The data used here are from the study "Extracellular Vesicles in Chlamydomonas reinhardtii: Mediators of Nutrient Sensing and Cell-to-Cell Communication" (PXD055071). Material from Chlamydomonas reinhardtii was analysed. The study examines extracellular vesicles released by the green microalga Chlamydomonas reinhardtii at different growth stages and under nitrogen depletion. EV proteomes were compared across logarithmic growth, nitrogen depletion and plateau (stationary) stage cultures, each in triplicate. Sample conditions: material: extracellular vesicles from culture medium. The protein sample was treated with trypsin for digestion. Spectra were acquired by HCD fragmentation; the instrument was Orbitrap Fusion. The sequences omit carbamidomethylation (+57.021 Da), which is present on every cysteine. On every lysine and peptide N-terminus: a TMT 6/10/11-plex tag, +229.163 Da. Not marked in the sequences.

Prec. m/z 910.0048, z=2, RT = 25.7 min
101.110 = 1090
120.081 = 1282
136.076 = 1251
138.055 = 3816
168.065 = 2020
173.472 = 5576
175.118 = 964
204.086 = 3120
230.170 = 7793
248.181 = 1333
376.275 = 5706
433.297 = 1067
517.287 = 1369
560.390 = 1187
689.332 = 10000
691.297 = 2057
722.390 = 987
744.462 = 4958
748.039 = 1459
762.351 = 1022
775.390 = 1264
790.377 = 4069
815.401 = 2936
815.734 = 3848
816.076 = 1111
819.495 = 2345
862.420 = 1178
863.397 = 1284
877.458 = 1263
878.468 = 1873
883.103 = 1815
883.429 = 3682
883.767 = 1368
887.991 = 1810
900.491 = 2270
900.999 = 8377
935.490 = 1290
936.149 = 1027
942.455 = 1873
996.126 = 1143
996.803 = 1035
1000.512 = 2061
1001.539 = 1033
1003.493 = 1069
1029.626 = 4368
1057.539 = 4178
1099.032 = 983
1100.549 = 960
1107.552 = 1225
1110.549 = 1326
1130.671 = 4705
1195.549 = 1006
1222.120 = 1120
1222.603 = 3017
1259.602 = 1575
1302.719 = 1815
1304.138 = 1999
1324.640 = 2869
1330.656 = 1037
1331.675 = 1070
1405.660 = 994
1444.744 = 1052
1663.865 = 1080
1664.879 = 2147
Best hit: SAEGDTPLGW(ox)ALK (prob. 90%)
Chemical formula: C76[13C]8H133N17[15N]2O25
Calculated mass: 1817.9929 Da
Mass error: +1.2 ppm
Share of listed intensity explained: 44%
Backbone bonds with an ion: 8 of 12
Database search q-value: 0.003
Organism: Chlamydomonas reinhardtii
Neutral mass: 1817.995 Da
Identified fragments: 376.28 = y1, 560.39 = y3, 819.50 = y5, 1029.63 = y7, 1130.67 = y8, 1302.72 = y10, 517.29 = b3, 689.33 = b5, 790.38 = b6, 1000.51 = b8, 1057.54 = b9, 1259.60 = b10, 1330.66 = b11, 744.46 = y4-H2O, 901.00 = precursor-H2O^2, 230.17 = whole tag